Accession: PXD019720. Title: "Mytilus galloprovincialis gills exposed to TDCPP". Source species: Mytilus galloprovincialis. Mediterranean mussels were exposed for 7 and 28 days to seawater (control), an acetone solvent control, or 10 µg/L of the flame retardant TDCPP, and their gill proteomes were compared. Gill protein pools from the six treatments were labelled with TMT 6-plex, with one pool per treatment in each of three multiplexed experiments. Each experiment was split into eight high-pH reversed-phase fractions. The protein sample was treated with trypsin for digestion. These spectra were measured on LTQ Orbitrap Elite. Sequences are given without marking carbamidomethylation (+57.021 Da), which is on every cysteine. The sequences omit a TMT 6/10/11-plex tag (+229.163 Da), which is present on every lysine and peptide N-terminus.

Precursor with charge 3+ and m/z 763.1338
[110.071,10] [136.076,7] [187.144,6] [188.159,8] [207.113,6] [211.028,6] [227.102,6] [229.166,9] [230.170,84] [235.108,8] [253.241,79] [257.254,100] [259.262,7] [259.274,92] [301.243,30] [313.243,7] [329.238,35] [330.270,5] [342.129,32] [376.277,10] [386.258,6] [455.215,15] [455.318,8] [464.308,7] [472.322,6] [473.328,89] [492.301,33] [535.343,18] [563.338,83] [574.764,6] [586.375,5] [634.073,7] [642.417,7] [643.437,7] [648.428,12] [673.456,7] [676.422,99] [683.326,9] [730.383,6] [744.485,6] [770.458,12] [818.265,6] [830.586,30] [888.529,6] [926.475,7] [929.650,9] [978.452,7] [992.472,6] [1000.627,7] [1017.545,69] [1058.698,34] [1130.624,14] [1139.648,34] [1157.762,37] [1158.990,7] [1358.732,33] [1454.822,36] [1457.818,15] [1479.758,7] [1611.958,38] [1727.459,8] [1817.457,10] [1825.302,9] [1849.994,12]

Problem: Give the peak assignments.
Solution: 376.277 is y1 +K | 473.328 is y2 +P | 830.586 is y3 +K | 929.650 is y4 +V | 1058.698 is y5 +E | 1157.762 is y6 +V | 1611.958 is y10 | 329.238 is b1 +V | 492.301 is b2 +Y | 563.338 is b3 +A | 676.422 is b4 +L | 1017.545 is b7 +PED | 1130.624 is b8 +I | 1358.732 is b10 +VE | 1457.818 is b11 +V | 455.318 is y2-H2O | 301.243 is a1 | 464.308 is a2 | 535.343 is a3 | 648.428 is a4 | 207.113 is int. YA-CO | 227.102 is int. PE | 235.108 is int. YA | 342.129 is int. PED | 455.215 is int. LPED | 586.375 is int. EVK | 683.326 is int. PEDIVE | 136.076 is imm. Y | 230.170 is cleaved tag

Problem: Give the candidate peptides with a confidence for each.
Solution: VYALPEDIVEVKPK (confident, 99%)

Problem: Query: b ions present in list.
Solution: b1, b2, b3, b4, b7, b8, b10 and b11.

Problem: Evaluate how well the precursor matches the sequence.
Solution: m/z (calc) = 763.1342; error = -0.5 ppm.

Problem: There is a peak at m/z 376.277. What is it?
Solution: It is y1 at m/z 376.277: the last residue (K), charge 1+.

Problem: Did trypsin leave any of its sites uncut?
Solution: Count: 0.